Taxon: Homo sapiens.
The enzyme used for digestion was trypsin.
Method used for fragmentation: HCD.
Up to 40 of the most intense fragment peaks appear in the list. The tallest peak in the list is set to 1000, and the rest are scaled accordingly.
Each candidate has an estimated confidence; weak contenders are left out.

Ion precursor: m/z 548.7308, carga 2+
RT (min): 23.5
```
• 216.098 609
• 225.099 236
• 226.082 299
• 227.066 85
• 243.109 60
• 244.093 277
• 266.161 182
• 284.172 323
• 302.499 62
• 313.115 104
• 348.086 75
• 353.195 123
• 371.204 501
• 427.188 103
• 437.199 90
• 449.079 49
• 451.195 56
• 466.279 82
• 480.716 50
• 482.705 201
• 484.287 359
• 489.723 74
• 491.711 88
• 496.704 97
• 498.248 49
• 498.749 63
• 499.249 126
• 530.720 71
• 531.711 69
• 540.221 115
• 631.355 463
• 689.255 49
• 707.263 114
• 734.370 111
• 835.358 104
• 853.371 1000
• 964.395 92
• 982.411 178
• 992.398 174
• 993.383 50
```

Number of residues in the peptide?
The peptide has 8 residues.

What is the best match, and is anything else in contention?
NEC(+119.00)FLSHK, fairly high

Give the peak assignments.
853.371 y6
216.098 a2
371.204 y3
631.355 y5
484.287 y4
284.172 y2
226.082 b2-18
244.093 b2
225.099 int(SH)
482.705 y7-18^2
266.161 y2-18
982.411 y7
353.195 y3-18
540.221 precursor-17^2
835.358 y6-18
427.188 y6^2
964.395 y7-18
491.711 y7^2
227.066 b2-17
466.279 y4-18
449.079 b3-17

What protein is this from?
Albumin (ALB, P02769, Bos taurus), residues 123 to 130.